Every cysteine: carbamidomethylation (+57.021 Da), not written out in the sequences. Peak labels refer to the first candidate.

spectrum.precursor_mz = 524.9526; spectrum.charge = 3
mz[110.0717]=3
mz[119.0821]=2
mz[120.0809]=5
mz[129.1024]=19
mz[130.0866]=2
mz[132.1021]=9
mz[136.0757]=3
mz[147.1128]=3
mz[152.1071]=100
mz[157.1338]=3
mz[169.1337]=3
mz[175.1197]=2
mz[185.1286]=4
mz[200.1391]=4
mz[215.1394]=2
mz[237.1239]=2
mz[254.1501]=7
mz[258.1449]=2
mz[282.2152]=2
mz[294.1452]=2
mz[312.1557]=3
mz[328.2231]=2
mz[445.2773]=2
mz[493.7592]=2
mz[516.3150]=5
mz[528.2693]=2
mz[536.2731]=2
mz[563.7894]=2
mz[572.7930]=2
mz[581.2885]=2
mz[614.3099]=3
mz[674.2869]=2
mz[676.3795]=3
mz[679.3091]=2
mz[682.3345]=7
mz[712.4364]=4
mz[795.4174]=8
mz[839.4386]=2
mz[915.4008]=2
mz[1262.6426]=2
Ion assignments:
ion	m/z
imm. H	110.0717
imm. F	120.0809
y1	132.1021
imm. Y	136.0757
a2	157.1338
b2	185.1286
y3(2+)	215.1394
y2	328.2231
b8(2+)	493.7592
b9-H2O(2+)	528.2693
b10-H2O(2+)	563.7894
b10(2+)	572.7930
b11-H2O(2+)	614.3099
b6	676.3795
b7	839.4386
Peptide call: IAKPEHYFSATK[+68.0262]L [0.99]
Modified residues: crotonylation on K12 | Error: +0.8 ppm | Protein's organism: Escherichia coli

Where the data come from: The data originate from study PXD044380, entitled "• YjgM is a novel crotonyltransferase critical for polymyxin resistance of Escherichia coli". The sample was prepared from Escherichia coli. Enzyme used for proteolysis: trypsin. Note that the data were acquired on Q Exactive with HCD fragmentation.